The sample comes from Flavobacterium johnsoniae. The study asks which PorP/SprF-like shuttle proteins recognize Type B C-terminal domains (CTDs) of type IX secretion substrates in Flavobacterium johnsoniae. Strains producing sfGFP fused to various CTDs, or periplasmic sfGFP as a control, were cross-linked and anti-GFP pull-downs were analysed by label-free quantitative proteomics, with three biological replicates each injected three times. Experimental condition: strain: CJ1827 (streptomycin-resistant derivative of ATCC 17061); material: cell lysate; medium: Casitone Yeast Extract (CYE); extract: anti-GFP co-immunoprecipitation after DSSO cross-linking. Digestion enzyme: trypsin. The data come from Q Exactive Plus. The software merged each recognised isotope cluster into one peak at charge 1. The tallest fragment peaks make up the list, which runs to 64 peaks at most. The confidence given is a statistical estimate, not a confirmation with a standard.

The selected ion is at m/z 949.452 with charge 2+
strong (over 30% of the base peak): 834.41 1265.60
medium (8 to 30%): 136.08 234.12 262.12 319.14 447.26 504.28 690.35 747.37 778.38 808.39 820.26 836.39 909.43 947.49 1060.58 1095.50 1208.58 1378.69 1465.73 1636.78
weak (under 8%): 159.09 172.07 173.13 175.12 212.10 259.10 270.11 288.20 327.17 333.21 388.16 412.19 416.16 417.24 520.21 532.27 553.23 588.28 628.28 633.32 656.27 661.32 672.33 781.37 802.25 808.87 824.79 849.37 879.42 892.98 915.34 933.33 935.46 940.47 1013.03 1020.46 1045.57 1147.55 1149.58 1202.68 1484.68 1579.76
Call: NFGNSLGLE[Carbamidomethyl]TFEDEIR
Match probability: 90%
Runners-up: none
Mods: carbamidomethylation on E9
Molecular formula: C82H124N22O30
Bonds covered: 14 of 15
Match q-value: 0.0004
Precursor neutral mass: 1896.889 Da
Order not shown by the fragments: N1-F2
Peak assignments:
- 175.12: y(1)
- 288.20: y(2)
- 417.24: y(3)
- 532.27: y(4)
- 661.32: y(5)
- 808.39: y(6)
- 909.43: y(7)
- 1095.50: y(8)
- 1208.58: y(9)
- 1265.60: y(10)
- 1378.69: y(11)
- 1465.73: y(12)
- 1579.76: y(13)
- 1636.78: y(14)
- 262.12: b(2)
- 319.14: b(3)
- 520.21: b(5)
- 416.16: b(4)-17
- 234.12: a(2)
- 172.07: GN internal
- 259.10: GNS internal